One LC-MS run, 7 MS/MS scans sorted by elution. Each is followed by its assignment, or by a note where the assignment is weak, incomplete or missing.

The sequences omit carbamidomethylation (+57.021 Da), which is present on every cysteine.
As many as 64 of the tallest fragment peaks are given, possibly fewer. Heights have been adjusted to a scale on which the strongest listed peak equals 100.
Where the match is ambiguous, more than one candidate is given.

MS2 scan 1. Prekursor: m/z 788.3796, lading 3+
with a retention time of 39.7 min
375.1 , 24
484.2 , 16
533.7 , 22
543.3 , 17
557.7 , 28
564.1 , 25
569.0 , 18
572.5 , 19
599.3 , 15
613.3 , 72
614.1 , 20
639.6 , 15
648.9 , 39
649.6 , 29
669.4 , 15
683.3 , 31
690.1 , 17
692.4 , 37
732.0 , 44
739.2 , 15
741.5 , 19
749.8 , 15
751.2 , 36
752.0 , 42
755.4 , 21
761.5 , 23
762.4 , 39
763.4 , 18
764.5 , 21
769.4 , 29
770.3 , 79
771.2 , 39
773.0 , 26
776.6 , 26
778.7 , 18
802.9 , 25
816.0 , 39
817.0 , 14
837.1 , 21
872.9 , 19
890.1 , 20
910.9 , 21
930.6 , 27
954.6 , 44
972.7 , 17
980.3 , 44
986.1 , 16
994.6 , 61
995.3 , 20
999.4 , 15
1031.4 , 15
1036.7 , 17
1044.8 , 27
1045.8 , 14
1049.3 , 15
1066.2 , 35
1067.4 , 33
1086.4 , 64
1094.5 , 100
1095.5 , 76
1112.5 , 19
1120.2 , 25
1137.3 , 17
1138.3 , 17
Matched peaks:
mz,ion
375.1,y3
484.2,b4
613.3,b11^2+
648.9,b12^2+
692.4,b13^2+
761.5,y14^2+
816.0,b15^2+
872.9,b16^2+
930.6,b17^2+
994.6,b18^2+
999.4,b9
1066.2,y9 or y19^2+
1094.5,b20^2+
1112.5,b10
1137.3,y10
Assignment: MVRPNQDGTLIASCSNDQTVR as its M+1 isotope
Estimated confidence: highly likely, 90%
Formula: C94H160N32O35S2
Theoretical neutral mass: 2361.1165 Da
Intensity explained: 29%

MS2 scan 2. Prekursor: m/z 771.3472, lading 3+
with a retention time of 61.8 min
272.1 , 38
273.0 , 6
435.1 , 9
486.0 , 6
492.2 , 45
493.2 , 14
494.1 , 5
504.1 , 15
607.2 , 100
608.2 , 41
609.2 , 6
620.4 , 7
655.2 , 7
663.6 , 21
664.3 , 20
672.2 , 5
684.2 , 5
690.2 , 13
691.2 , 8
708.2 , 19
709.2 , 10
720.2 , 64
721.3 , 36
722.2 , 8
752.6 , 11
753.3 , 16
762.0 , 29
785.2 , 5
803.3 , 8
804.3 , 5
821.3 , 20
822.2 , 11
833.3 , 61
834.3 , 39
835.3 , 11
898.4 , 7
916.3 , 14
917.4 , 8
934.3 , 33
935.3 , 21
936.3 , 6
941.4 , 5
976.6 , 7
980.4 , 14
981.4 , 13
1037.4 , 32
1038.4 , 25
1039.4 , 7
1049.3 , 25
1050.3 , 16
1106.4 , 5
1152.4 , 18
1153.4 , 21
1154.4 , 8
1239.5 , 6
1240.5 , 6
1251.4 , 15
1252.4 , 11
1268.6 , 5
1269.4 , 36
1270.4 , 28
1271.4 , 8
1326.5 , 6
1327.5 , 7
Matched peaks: no assignments
Assignment: no reliable match

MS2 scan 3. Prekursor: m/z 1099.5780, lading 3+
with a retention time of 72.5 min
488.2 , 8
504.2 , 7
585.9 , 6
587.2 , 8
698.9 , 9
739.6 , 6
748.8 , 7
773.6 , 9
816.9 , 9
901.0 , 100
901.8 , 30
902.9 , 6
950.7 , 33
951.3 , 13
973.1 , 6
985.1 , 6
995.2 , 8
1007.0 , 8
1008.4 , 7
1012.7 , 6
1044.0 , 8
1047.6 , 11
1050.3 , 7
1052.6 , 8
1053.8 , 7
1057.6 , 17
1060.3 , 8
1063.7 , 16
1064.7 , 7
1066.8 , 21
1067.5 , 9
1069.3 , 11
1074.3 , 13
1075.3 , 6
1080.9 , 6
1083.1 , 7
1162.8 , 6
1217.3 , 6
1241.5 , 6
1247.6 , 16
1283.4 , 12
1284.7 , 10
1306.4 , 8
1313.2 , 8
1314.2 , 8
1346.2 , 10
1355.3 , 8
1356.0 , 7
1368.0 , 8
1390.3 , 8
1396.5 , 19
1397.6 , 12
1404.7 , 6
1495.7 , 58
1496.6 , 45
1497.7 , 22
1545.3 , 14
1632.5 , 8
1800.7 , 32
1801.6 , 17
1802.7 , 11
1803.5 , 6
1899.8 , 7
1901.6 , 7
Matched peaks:
mz,ion
488.2,y4
585.9,b11^2+
587.2,y5
698.9,b13^2+
773.6,y14^2+
816.9,y15^2+
901.0,y17^2+
950.7,y18^2+
1007.0,y19^2+
1063.7,y20^2+
1069.3,b21^2+
1283.4,b12
1306.4,y25^2+
1346.2,b26-H2O^2+
1396.5,b13
1397.6,b13 isotope
1404.7,b27^2+
1495.7,b14
1496.6,b14 isotope
1545.3,y14
1632.5,y15
1800.7,y17
1801.6,y17 isotope
1899.8,y18
Assignment: VVIKEDGTQSLIIVPASPSDSGEWTVVAQNR as its M+1 isotope
Estimated confidence: highly likely, 90%
Formula: C144H235N39O49
Theoretical neutral mass: 3294.7096 Da
Intensity explained: 55%

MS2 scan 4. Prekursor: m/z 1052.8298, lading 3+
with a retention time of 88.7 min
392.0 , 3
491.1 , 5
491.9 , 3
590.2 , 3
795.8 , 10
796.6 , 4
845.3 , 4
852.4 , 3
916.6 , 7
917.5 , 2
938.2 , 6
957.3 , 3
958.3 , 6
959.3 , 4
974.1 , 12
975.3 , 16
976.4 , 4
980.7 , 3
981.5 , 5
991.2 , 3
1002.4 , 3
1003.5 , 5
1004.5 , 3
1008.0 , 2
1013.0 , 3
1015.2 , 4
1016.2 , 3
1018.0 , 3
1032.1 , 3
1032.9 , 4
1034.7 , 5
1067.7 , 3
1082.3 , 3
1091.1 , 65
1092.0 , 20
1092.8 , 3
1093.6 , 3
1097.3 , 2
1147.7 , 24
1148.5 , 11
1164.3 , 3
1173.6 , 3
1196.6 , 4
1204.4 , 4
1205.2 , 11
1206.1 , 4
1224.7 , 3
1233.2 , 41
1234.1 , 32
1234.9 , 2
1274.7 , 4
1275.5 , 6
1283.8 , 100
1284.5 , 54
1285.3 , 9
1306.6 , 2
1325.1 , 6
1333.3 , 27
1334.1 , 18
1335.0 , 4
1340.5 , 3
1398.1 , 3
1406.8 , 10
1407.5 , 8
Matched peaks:
mz,ion
491.1,b4
590.2,b5
795.8,y14^2+
845.3,b8-NH3
852.4,y15^2+
916.6,y16^2+
974.1,y17^2+
975.3,b9
976.4,b9 isotope
1091.1,y19^2+
1147.7,y20^2+
1204.4,y21^2+
1233.2,y22^2+
1283.8,y23^2+
1306.6,b12-H2O
1333.3,y24^2+
1406.8,y25^2+
Assignment: VDEFVTGNLSFDQINQAFDLMHSGDSIR as its M+1 isotope
Estimated confidence: highly likely, 90%
Formula: C137H207N37O47S
Theoretical neutral mass: 3154.4666 Da
Intensity explained: 52%

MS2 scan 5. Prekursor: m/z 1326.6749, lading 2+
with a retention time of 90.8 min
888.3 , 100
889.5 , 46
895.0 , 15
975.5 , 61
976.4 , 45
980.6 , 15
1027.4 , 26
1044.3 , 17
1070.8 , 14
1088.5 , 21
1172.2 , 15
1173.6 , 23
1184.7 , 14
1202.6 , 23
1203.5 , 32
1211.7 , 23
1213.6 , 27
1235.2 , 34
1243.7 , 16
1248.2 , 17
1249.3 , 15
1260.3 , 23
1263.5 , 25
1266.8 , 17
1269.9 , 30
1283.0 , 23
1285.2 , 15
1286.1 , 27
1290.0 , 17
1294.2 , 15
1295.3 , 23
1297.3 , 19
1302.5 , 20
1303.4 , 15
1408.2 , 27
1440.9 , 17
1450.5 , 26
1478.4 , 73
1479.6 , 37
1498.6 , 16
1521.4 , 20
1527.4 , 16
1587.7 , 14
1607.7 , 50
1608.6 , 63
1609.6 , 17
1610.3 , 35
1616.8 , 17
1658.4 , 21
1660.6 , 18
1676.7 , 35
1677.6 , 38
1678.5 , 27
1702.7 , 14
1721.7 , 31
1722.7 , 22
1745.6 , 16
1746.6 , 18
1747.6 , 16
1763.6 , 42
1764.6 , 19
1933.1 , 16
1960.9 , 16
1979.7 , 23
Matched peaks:
mz,ion
888.3,y8
889.5,y8 isotope
975.5,y9
976.4,y9 isotope
1027.4,b9-NH3
1044.3,b9
1088.5,y10
1173.6,b10
1202.6,y11
1302.5,b11-H2O
1478.4,y13
1479.6,y13 isotope
1607.7,y14
1676.7,b14
1677.6,b14 isotope
1702.7,y15-H2O
1745.6,b15-H2O
1763.6,b15
1764.6,b15 isotope
1960.9,y17-NH3
Assignment: GPNEYIQEIEFENLSPGSVIIFR as its M+1 isotope
Estimated confidence: highly likely, 85%
Formula: C121H183N29O38
Theoretical neutral mass: 2650.3279 Da
Intensity explained: 43%

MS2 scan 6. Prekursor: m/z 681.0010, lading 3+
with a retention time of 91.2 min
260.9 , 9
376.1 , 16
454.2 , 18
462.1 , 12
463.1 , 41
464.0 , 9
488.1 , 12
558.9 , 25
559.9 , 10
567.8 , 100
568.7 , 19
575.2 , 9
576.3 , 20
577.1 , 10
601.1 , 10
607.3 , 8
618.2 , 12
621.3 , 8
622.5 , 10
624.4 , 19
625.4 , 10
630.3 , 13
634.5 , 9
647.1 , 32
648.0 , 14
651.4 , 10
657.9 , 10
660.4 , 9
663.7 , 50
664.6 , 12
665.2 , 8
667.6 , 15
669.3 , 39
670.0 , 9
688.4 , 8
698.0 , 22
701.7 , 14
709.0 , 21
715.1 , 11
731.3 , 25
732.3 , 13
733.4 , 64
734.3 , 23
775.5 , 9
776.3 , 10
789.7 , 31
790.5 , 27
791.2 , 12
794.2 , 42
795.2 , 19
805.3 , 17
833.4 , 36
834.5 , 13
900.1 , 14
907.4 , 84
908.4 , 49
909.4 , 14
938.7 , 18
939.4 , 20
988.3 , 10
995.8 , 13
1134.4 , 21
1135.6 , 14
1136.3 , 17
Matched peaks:
mz,ion
260.9,y2
376.1,y3
463.1,y4
464.0,y4 isotope
567.8,y10^2+
576.3,y5
577.1,y5 isotope
624.4,y11^2+
647.1,b5 or y6
698.0,y12^2+ or b11^2+
733.4,b12^2+
789.7,b13^2+
794.2,b6
795.2,b6 isotope
833.4,b14^2+
900.1,y15^2+
907.4,b7
908.4,b7 isotope
1134.4,y10
1135.6,y10 isotope
Assignment: IEFEQFLPMMQAISN[Deamidated]NK
Estimated confidence: about even, 55%
Lower-ranked matches: IEFEQFLPMMQAISNN[Deamidated]K [less likely, 35%]
The fragments leave the site open.

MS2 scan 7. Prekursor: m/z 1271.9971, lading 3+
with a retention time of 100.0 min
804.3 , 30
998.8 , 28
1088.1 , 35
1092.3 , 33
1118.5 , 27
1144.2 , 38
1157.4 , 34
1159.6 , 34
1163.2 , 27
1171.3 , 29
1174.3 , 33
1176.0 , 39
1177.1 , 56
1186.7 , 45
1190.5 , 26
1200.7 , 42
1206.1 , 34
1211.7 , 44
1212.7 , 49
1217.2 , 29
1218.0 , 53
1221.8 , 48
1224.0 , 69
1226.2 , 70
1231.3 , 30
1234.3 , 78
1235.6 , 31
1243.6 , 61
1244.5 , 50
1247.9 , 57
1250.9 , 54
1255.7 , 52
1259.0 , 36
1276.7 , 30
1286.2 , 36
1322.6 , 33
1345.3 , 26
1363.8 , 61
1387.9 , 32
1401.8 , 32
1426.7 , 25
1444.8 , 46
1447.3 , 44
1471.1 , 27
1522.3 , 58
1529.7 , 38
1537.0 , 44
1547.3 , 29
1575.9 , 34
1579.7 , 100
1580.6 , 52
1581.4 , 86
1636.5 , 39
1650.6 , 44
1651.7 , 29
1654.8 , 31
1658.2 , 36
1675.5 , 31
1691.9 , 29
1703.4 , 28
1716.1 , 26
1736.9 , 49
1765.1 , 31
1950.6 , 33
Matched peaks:
mz,ion
1118.5,b20^2+
1144.2,y32^3+
1171.3,y33-H2O^3+ or y33-NH3^3+
1177.1,y33^3+
1259.0,b23^2+
1387.9,b25^2+
1522.3,b28^2+
1579.7,y15
1580.6,y15 isotope
1636.5,b30^2+
1658.2,y31^2+
1691.9,b31-H2O^2+
1765.1,y33^2+
Assignment: VWVN[Deamidated]GNKPGFIQFLGETQFAPGQWAGIVLDEPIGK
Estimated confidence: less likely, 30%
Lower-ranked matches: VWVNGNKPGFIQFLGETQFAPGQ[Deamidated]WAGIVLDEPIGK [less likely, 15%]; VWVNGNKPGFIQ[Deamidated]FLGETQFAPGQWAGIVLDEPIGK [less likely, 15%]; VWVNGN[Deamidated]KPGFIQFLGETQFAPGQWAGIVLDEPIGK [less likely, 5%]
The fragments leave the site open.

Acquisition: Protein cleavage by trypsin. The spectra were recorded with CID fragmentation. Fragment masses are of low resolution, good to about 0.5 m/z.